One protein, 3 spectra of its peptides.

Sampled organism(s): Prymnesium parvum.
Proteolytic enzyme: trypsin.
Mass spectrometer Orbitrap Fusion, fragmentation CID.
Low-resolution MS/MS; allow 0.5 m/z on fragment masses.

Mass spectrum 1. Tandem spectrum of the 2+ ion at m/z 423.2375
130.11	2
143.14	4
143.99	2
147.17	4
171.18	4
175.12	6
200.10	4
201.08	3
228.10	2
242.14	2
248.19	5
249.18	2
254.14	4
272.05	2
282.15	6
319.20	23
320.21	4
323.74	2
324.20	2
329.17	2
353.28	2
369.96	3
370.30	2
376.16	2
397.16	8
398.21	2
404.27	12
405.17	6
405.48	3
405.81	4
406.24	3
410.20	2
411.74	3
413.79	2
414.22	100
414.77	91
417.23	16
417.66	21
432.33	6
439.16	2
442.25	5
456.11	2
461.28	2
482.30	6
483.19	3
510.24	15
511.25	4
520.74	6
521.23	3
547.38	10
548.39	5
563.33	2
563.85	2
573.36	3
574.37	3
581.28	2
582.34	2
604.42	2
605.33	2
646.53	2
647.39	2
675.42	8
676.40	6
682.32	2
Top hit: QAVDIATK
How sure: high
Runners-up: none close
Annotation:
* 147.17 = y1
* 200.10 = b2
* 248.19 = y2
* 282.15 = b3-NH3
* 319.20 = y3
* 397.16 = b4-NH3
* 398.21 = b4-NH3 13C
* 432.33 = y4
* 510.24 = b5-NH3
* 511.25 = b5-NH3 13C
* 547.38 = y5
* 548.39 = y5 13C
* 581.28 = b6-NH3
* 682.32 = b7-NH3

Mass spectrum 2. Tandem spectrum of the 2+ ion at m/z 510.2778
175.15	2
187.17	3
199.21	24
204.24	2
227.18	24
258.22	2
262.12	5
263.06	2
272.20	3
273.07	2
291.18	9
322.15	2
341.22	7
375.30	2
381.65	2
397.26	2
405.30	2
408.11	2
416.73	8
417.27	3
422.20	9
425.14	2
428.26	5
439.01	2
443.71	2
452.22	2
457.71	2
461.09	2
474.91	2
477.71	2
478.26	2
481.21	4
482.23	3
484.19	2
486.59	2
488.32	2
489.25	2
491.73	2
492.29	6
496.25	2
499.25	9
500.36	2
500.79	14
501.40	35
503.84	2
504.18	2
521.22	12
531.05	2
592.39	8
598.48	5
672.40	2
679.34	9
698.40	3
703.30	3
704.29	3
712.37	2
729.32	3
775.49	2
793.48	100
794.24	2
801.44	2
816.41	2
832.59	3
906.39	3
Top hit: LLNSAVMSGK
How sure: high
Runners-up: none close
Annotation:
* 187.17 = y2-NH3
* 199.21 = a2
* 227.18 = b2
* 291.18 = y3
* 341.22 = b3
* 397.26 = y8++
* 422.20 = y4
* 428.26 = b4
* 481.21 = b5-H2O
* 499.25 = b5
* 500.36 = b5 13C
* 501.40 = parent-H2O++
* 504.18 = y5-NH3
* 521.22 = y5
* 592.39 = y6
* 598.48 = b6
* 679.34 = y7
* 712.37 = b7-NH3
* 729.32 = b7
* 793.48 = y8
* 816.41 = b8
* 906.39 = y9

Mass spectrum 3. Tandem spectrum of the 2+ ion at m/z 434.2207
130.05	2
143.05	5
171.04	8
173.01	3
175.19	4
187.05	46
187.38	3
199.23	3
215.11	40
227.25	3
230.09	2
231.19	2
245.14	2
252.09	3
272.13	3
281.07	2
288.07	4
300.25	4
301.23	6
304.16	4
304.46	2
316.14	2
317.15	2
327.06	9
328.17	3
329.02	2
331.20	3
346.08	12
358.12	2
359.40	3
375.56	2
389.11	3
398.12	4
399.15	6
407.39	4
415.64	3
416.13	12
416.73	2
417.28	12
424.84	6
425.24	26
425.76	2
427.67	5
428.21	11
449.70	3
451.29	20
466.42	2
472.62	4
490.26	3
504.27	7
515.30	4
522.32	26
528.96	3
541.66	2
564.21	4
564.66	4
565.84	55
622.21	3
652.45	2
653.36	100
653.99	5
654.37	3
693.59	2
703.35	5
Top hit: DVMAYLR
How sure: high
Runners-up: none close
Annotation:
* 175.19 = y1
* 187.05 = a2
* 215.11 = b2
* 327.06 = y5++
* 346.08 = b3
* 399.15 = b4-H2O
* 417.28 = b4
* 425.24 = parent-H2O++
* 451.29 = y3
* 522.32 = y4
* 653.36 = y5

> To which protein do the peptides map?
Glutamyl-tRNA reductase (AB1Y20_010483, A0AB34IS26).

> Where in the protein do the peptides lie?
DVMAYLR (162-168), LLNSAVMSGK (248-257), QAVDIATK (497-504).

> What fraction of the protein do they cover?
They cover 25 of 541 residues (5%).